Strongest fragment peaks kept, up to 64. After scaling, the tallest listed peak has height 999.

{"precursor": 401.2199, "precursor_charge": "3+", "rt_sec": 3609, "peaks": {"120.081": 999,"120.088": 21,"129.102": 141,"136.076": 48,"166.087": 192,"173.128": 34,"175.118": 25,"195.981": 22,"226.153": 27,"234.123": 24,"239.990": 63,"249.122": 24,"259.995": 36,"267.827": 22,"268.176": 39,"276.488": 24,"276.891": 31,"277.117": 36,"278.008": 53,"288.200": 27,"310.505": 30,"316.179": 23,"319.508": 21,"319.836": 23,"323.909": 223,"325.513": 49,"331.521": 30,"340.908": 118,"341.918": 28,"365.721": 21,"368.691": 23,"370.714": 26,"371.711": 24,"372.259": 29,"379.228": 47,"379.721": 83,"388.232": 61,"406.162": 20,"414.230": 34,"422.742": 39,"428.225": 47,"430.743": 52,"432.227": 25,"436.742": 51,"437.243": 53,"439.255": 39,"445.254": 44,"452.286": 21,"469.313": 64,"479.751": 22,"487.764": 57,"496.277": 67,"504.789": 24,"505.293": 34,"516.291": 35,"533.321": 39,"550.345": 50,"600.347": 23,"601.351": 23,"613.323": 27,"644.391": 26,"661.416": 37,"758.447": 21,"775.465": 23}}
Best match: KRFTKNNFF, probability 0.99
Calculated monoisotopic mass: 1200.6404 Da; Precursor error: -2.1 ppm; Share of listed intensity explained: 47%; Bonds covered: 5 of 8; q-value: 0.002; Order taken from the database: K1-T4
Peak identities:
120.08 immonium F
166.09 y_1
379.72 b_6-NH3++
388.23 b_6++
437.24 b_7-NH3++ isotope
436.74 b_7-NH3++
379.23 b_6-H2O++
445.25 b_7++
268.18 b_2-NH3
533.32 b_4
661.42 b_5
516.29 b_4-NH3
644.39 b_5-NH3
249.12 int(FT)
775.47 b_6

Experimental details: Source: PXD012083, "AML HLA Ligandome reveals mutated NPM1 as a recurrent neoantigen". The biological source of the sample is Homo sapiens. Cell lysis, HLA class I capture with W6/32 or HLA-DR capture with L243 on Protein A Sepharose, acetic acid elution, MWCO filtration, C18 StageTip desalting; nanoLC-MS/MS on in-house C18 columns, Orbitrap Elite (patients) or Fusion Lumos (cell lines). No protease was used to prepare these peptides. Spectra were acquired by HCD fragmentation.